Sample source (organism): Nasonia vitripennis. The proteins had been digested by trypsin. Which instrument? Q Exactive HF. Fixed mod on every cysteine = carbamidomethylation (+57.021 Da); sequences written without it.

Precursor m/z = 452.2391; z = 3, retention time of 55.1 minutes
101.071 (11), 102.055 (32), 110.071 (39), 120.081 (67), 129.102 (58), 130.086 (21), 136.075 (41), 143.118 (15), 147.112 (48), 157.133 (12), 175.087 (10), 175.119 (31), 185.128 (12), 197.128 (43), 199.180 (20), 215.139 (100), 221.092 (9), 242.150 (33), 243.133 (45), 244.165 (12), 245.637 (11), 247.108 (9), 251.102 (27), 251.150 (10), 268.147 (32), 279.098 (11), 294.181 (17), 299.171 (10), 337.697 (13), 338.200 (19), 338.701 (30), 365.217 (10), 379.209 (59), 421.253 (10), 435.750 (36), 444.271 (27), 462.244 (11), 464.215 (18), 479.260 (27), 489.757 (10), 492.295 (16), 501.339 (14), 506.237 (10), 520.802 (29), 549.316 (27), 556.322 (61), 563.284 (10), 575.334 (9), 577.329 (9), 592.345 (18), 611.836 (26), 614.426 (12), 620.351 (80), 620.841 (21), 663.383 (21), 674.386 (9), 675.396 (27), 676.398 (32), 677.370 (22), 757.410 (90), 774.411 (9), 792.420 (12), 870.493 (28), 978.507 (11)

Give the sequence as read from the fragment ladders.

The precursor ion (m/z 452.2391, charge 3+) has a neutral mass of 1353.695 Da.

Start at 19.018 (water plus a proton) and follow the y series from the C-terminus:
y1 147.112: +128.094 = K
y2 294.181: +147.069 = F
y3 365.217: +71.036 = A
y4 479.260: +114.043 = N
y5 592.345: +113.085 = L/I
y6 663.383: +71.038 = A
y7 792.420: +129.037 = E
End of the y ladder to MH+: 562.28 = residues not identified by this step

b ions: N-terminus first, starting mass one proton (1.007):
b? 464.215: +463.208 = residues not identified by this step
b? 563.284: +99.069 = V

These singly charged ions give only part of the sequence: [gap 463.208]VEALNAFK. L is written for L/I.

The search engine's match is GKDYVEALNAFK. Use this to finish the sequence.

463.208 = GKDY (calculated 463.207)
Its calculated mass is 1353.693 Da, and the precursor gives 1353.695.

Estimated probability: 99%
Peak annotations: 102.055 (E immonium); 120.081 (F immonium); 129.102 (y1-18); 130.086 (y1-17); 136.075 (Y immonium); 147.112 (y1); 294.181 (y2); 365.217 (y3); 464.215 (b4); 479.260 (y4); 563.284 (b5); 592.345 (y5); 663.383 (y6); 774.411 (y7-18); 792.420 (y7)